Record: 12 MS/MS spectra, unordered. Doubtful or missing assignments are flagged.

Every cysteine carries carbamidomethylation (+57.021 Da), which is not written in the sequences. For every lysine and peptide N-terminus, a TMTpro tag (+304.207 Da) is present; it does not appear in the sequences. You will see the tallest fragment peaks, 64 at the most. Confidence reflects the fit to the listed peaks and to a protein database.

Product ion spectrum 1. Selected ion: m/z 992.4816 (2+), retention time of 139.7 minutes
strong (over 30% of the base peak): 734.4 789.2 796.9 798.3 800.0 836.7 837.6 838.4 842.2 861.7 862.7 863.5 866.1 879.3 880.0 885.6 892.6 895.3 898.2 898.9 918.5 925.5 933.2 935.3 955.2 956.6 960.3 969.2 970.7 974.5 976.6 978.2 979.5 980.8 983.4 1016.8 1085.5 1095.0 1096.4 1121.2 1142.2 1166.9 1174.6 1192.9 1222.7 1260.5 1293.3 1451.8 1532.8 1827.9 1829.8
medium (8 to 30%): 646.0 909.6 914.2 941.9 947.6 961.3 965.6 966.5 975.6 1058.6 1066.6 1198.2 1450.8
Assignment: SAMNQVMEELENER, 0.60
Measured neutral mass: 1982.949 Da
Fragment annotation: 789.2 is y6 | 796.9 is y13++ | 918.5 is y7 | 935.3 is b6 | 983.4 is precursor-H2O++ | 1066.6 is b7

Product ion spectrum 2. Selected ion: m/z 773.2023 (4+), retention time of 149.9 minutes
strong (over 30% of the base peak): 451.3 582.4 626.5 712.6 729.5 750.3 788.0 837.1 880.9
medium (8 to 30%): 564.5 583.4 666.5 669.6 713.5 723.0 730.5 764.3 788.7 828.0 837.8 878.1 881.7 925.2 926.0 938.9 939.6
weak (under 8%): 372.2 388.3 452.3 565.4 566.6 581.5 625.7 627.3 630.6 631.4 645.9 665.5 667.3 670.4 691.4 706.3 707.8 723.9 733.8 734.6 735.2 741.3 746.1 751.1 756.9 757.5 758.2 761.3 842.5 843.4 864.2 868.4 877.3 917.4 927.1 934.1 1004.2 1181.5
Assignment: LQLETEIEALKEELLFMK, 0.90
Chemical formula: C123[13C]21H240N24[15N]6O40S; Bonds covered: 6 of 17; Measured neutral mass: 3088.780 Da
Fragment annotation: 451.3 is y1 | 452.3 is y1 iso1 | 564.5 is y2-H2O | 582.4 is y2 | 583.4 is y2 iso1 | 666.5 is b9++ | 723.0 is b10++ | 729.5 is y3 | 730.5 is y3 iso1 | 842.5 is y4 | 843.4 is y4 iso1

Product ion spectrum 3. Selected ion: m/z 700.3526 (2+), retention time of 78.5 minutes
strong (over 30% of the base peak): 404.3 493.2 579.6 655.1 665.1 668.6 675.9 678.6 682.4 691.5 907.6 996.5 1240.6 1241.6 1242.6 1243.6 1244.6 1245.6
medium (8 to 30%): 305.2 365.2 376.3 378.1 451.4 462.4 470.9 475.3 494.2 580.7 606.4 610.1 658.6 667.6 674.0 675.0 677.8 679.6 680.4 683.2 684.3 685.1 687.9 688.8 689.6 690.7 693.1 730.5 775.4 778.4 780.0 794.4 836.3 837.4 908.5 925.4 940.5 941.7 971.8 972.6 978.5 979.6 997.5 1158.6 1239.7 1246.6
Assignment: VAMTAEACSR, 0.99
Chemical formula: C50[13C]7H99N15[15N]2O19S2; Bonds covered: 7 of 9; Measured neutral mass: 1398.691 Da
Fragment annotation: 376.3 is a1 | 404.3 is b1 | 475.3 is b2 | 493.2 is y4 | 606.4 is b3 | 691.5 is precursor-H2O++ | 693.1 is y6 | 778.4 is b5 | 794.4 is y7 | 907.6 is b6 | 908.5 is b6 iso1 | 925.4 is y8 | 978.5 is b7 | 996.5 is y9 | 997.5 is y9 iso1

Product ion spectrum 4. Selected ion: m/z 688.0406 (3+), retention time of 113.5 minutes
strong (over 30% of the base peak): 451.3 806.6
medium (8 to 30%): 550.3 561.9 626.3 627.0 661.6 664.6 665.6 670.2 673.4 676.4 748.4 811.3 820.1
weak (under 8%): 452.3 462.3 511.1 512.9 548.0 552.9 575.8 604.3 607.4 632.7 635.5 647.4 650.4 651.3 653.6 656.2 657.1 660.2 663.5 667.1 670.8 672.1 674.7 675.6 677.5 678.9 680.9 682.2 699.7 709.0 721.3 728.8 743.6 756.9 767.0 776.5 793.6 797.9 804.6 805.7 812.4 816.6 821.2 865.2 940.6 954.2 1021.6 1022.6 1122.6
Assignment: ASSTCPLTFENVK, 0.99
Chemical formula: C78[13C]14H150N18[15N]4O28S; Bonds covered: 6 of 12; Measured neutral mass: 2061.100 Da
Fragment annotation: 451.3 is y1 | 452.3 is y1 iso1 | 550.3 is b3 or y2 | 561.9 is b8++ | 626.3 is y8++ or b9-H2O++ | 647.4 is y3-NH3 | 664.6 is y3 | 793.6 is y4 | 806.6 is b12++ | 811.3 is b5 | 812.4 is b5 iso1 | 940.6 is y5 | 1021.6 is b7 | 1022.6 is b7 iso1 | 1122.6 is b8

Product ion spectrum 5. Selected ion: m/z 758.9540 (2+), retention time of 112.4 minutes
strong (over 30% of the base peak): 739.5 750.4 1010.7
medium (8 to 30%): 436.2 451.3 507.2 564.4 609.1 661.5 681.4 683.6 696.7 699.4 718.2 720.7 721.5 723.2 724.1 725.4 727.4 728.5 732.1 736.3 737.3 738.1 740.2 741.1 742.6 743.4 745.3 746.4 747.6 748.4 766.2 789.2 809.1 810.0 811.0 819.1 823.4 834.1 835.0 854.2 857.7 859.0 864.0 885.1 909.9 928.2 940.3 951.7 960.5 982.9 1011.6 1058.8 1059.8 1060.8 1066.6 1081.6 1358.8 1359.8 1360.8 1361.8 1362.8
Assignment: MAPSYVLK, 0.90
Chemical formula: C58[13C]14H119N11[15N]4O17S; Bonds covered: 4 of 7; Measured neutral mass: 1515.893 Da
Fragment annotation: 436.2 is b1 | 451.3 is y1 | 507.2 is b2 | 564.4 is y2 | 750.4 is precursor-H2O++ | 1010.7 is y6 | 1011.6 is y6 iso1 | 1066.6 is b7 | 1081.6 is y7

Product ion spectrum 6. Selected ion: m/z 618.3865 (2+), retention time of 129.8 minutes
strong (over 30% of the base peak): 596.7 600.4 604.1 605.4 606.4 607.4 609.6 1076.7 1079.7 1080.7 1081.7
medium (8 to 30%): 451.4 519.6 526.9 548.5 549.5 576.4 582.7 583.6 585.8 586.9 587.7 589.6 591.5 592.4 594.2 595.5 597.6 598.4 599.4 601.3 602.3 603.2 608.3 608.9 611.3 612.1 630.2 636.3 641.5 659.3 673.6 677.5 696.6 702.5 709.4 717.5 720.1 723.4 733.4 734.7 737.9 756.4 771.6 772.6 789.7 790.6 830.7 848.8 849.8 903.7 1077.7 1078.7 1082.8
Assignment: TLSALLTGR, 0.98
Chemical formula: C48[13C]7H99N13[15N]2O16; Bonds covered: 6 of 8; Measured neutral mass: 1234.758 Da
Fragment annotation: 606.4 is b3 | 609.6 is precursor-H2O++ | 659.3 is b4-H2O | 677.5 is b4 | 717.5 is y7 | 790.6 is b5 | 830.7 is y8 | 903.7 is b6

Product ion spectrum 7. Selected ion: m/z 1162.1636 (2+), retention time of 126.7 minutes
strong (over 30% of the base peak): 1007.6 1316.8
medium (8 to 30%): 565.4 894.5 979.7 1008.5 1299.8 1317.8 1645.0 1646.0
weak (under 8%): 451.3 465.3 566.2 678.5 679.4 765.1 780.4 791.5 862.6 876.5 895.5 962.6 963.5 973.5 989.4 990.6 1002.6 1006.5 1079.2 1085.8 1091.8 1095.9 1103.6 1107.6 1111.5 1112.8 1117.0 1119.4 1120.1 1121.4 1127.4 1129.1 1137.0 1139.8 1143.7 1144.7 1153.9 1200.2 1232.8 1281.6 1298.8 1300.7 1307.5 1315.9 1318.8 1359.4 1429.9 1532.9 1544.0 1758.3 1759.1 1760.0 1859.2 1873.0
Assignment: CTLTNIPQTQALLNK, 0.99
Chemical formula: C89[13C]14H177N23[15N]4O30S; Bonds covered: 11 of 14; Measured neutral mass: 2322.313 Da
Fragment annotation: 451.3 is y1 | 465.3 is b1 | 565.4 is y2 | 678.5 is y3 | 679.4 is b3 | 780.4 is b4 | 791.5 is y4 | 862.6 is y5 | 876.5 is b5-H2O | 894.5 is b5 | 895.5 is b5 iso1 | 973.5 is y6-NH3 | 979.7 is a6 | 1007.6 is b6 | 1008.5 is b6 iso1 | 1091.8 is y7 | 1232.8 is b8 | 1298.8 is y9-H2O | 1299.8 is y9-NH3 | 1300.7 is y9-NH3 iso1 | 1316.8 is y9 | 1317.8 is y9 iso1 | 1429.9 is y10 | 1532.9 is b11 | 1544.0 is y11 | 1645.0 is y12 | 1646.0 is b12 | 1759.1 is b13 | 1760.0 is b13 iso1 | 1859.2 is y14 | 1873.0 is b14

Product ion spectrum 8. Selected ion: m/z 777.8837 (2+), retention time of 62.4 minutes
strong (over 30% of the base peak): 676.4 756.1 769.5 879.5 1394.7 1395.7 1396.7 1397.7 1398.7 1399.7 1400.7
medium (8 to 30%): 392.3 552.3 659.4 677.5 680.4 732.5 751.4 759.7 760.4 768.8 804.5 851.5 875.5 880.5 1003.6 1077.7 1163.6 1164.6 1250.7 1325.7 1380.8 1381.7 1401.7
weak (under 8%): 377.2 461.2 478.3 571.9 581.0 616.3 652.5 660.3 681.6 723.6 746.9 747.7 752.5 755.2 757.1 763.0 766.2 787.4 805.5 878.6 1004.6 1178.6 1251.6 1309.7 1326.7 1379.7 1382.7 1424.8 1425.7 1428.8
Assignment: SCQAQPTTMAR, 0.99
Chemical formula: C56[13C]7H108N18[15N]2O21S2; Bonds covered: 9 of 10; Measured neutral mass: 1553.753 Da
Fragment annotation: 377.2 is y3 | 392.3 is b1 | 461.2 is y4-NH3 | 478.3 is y4 | 552.3 is b2 | 652.5 is a3 | 659.4 is y6-NH3 | 660.3 is y6-NH3 iso1 | 676.4 is y6 | 677.5 is y6 iso1 | 680.4 is b3 | 751.4 is b4 | 752.5 is b4 iso1 | 768.8 is precursor-H2O++ | 787.4 is y7-NH3 | 804.5 is y7 | 805.5 is y7 iso1 | 851.5 is a5 | 875.5 is y8 | 879.5 is b5 | 880.5 is b5 iso1 | 1003.6 is y9 | 1004.6 is y9 iso1 | 1077.7 is b7 | 1163.6 is y10 | 1164.6 is y10 iso1 | 1178.6 is b8 | 1309.7 is b9 | 1380.8 is b10 | 1381.7 is b10 iso1

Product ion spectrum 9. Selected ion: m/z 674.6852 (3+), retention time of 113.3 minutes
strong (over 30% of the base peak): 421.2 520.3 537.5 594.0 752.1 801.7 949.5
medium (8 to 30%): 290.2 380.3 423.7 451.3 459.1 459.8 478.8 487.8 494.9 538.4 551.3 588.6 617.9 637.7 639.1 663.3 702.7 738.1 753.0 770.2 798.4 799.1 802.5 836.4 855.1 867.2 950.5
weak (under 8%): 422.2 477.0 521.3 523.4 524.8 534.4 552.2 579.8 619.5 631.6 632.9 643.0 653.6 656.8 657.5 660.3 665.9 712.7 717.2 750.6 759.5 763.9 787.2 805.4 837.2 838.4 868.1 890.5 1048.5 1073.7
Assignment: TAGPQSQVLCGVVMDR, 0.99
Chemical formula: C78[13C]7H145N23[15N]2O27S2; Bonds covered: 10 of 15; Measured neutral mass: 2021.034 Da
Fragment annotation: 290.2 is y2 | 421.2 is y3 | 422.2 is y3 iso1 | 520.3 is y4 | 521.3 is y4 iso1 | 524.8 is y9++ | 534.4 is b3 | 537.5 is b8++ | 594.0 is b9++ | 619.5 is y5 | 631.6 is b4 | 702.7 is b11++ | 752.1 is b12++ | 759.5 is b5 | 801.7 is b13++ | 836.4 is y7 | 837.2 is y7 iso1 | 867.2 is b14++ | 949.5 is y8 | 950.5 is y8 iso1 | 1048.5 is y9 | 1073.7 is b8

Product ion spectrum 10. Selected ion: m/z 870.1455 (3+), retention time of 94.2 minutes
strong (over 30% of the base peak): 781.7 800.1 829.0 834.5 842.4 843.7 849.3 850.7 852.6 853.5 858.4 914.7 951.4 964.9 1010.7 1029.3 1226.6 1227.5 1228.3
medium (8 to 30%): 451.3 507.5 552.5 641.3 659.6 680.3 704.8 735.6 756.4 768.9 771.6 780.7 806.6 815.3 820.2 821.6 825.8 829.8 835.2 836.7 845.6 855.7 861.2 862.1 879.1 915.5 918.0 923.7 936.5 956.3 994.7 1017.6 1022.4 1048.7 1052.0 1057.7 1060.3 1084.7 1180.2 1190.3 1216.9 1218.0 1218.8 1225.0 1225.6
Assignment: SDKGTEGWESAATQTK, 0.99
Chemical formula: C94[13C]21H185N23[15N]6O38; Bonds covered: 11 of 15; Measured neutral mass: 2607.415 Da
Fragment annotation: 451.3 is y1 | 507.5 is b2 | 552.5 is y2 | 735.6 is b8++ | 756.4 is y11++ | 781.7 is y4 | 800.1 is b9++ | 843.7 is b10++ | 852.6 is y5 | 853.5 is y5 iso1 | 879.1 is b11++ | 914.7 is b12++ | 923.7 is y6 | 964.9 is b13++ | 1010.7 is y7 | 1029.3 is b14++ | 1052.0 is y14++ | 1226.6 is b6 | 1227.5 is b6 iso1

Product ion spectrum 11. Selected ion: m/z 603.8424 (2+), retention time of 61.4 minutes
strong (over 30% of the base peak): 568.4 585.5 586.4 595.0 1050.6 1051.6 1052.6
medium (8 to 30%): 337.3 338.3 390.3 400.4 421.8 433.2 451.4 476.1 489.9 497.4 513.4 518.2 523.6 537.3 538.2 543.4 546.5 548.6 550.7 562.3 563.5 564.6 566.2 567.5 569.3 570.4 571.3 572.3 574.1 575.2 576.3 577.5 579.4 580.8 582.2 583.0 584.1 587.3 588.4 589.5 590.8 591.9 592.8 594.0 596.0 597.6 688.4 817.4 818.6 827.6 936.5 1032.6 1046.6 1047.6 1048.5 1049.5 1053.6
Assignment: QAALESQR, 0.90
Chemical formula: C44[13C]7H88N14[15N]2O17; Bonds covered: 5 of 7; Measured neutral mass: 1205.670 Da
Fragment annotation: 390.3 is y3 | 433.2 is b1 | 575.2 is b3 | 595.0 is precursor-H2O++ | 688.4 is b4 | 817.4 is b5 | 1032.6 is b7

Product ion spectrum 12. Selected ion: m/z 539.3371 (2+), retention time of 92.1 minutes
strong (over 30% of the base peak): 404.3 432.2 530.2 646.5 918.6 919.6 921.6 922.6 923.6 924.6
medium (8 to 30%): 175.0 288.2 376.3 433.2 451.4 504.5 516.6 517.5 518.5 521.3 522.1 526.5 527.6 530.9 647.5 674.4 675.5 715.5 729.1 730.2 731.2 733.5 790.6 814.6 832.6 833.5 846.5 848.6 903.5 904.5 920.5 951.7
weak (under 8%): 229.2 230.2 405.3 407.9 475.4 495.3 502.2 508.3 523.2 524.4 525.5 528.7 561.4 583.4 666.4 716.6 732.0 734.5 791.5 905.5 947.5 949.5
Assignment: VLESVAR, 0.99
Chemical formula: C41[13C]7H85N11[15N]2O14; Bonds covered: 6 of 6; Measured neutral mass: 1076.660 Da
Fragment annotation: 175.0 is y1 | 229.2 is y2-NH3 | 376.3 is a1 | 404.3 is b1 | 405.3 is b1 iso1 | 432.2 is y4 | 433.2 is y4 iso1 | 517.5 is b2 | 530.2 is precursor-H2O++ | 561.4 is y5 | 646.5 is b3 | 647.5 is b3 iso1 | 674.4 is y6 | 675.5 is y6 iso1 | 715.5 is b4-H2O | 733.5 is b4 | 734.5 is b4 iso1 | 814.6 is b5-H2O | 832.6 is b5 | 833.5 is b5 iso1 | 903.5 is b6 | 904.5 is b6 iso1

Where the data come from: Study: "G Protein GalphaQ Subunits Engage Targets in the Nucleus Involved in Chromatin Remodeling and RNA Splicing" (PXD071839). Sample source (organism): Homo sapiens. Proximity labeling screen to identify signaling partners of the G protein alpha subunit Galphaq in HEK293A cells using TurboID fused to wild-type or constitutively active (Q209L) Galphaq, with a plasma membrane-targeted TurboID-CaaX as a non-specific control, each in triplicate. Biotinylated proteins were captured by streptavidin and quantified by TMT10plex multiplexed LC-MS/MS. Biotin labeling (500 µM, 1 h), streptavidin pulldown, on-bead trypsin digestion, TMT10plex labeling, high-pH reversed-phase fractionation into 8 fractions; nano-LC C18 on Orbitrap Fusion with multinotch SPS-MS3; Proteome Discoverer 2.4. Sample conditions: strain: HEK293A; material: cells; extract: streptavidin pulldown of biotinylated proteins; multiplexed conditions: Galphaq(Q209L)-TurboID, Galphaq(wild type)-TurboID, TurboID-CaaX control. The protease used was trypsin. Spectra from Orbitrap Fusion, fragmentation method CID. Fragment masses are of low resolution, good to about 0.5 m/z.